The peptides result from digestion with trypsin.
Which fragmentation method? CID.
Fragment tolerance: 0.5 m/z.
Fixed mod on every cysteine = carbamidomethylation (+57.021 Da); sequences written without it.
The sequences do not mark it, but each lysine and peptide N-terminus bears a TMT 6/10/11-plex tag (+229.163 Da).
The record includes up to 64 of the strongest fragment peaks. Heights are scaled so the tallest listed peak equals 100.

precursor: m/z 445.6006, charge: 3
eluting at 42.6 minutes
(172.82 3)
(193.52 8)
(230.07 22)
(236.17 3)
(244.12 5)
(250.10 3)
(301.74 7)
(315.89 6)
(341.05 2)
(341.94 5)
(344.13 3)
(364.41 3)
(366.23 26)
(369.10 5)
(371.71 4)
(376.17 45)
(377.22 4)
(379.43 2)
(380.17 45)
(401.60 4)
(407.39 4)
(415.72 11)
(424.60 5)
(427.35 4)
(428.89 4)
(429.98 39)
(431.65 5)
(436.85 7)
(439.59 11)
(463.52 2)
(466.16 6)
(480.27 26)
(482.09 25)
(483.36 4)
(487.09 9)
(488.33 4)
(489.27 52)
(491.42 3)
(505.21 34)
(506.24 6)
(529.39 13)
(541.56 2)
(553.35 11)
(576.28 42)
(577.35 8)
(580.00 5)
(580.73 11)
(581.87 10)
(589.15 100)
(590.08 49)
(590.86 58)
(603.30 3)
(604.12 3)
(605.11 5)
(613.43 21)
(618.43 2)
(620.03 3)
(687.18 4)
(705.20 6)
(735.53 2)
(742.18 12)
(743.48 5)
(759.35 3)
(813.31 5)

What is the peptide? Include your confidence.
RLMEAEK - 99%

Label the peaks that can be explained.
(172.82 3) unassigned
(193.52 8) b1^2
(230.07 22) unassigned
(236.17 3) unassigned
(244.12 5) unassigned
(250.10 3) unassigned
(301.74 7) unassigned
(315.89 6) unassigned
(341.05 2) unassigned
(341.94 5) unassigned
(344.13 3) unassigned
(364.41 3) unassigned
(366.23 26) unassigned
(369.10 5) unassigned
(371.71 4) unassigned
(376.17 45) y1
(377.22 4) y1 13C
(379.43 2) unassigned
(380.17 45) b4^2
(401.60 4) unassigned
(407.39 4) unassigned
(415.72 11) b5^2
(424.60 5) unassigned
(427.35 4) unassigned
(428.89 4) unassigned
(429.98 39) unassigned
(431.65 5) unassigned
(436.85 7) unassigned
(439.59 11) precursor-H2O^3
(463.52 2) unassigned
(466.16 6) unassigned
(480.27 26) b6^2
(482.09 25) unassigned
(483.36 4) unassigned
(487.09 9) y2-H2O
(488.33 4) unassigned
(489.27 52) unassigned
(491.42 3) unassigned
(505.21 34) y2
(506.24 6) y2 13C
(529.39 13) unassigned
(541.56 2) unassigned
(553.35 11) unassigned
(576.28 42) y3
(577.35 8) y3 13C
(580.00 5) unassigned
(580.73 11) unassigned
(581.87 10) unassigned
(589.15 100) unassigned
(590.08 49) unassigned
(590.86 58) unassigned
(603.30 3) unassigned
(604.12 3) unassigned
(605.11 5) unassigned
(613.43 21) b3-NH3
(618.43 2) unassigned
(620.03 3) unassigned
(687.18 4) unassigned
(705.20 6) y4
(735.53 2) unassigned
(742.18 12) unassigned
(743.48 5) unassigned
(759.35 3) b4
(813.31 5) unassigned

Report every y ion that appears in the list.
y1, y2, y3 and y4.

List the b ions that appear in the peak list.
b1, b4, b5 and b6.

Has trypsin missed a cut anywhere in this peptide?
n = 1; after R1.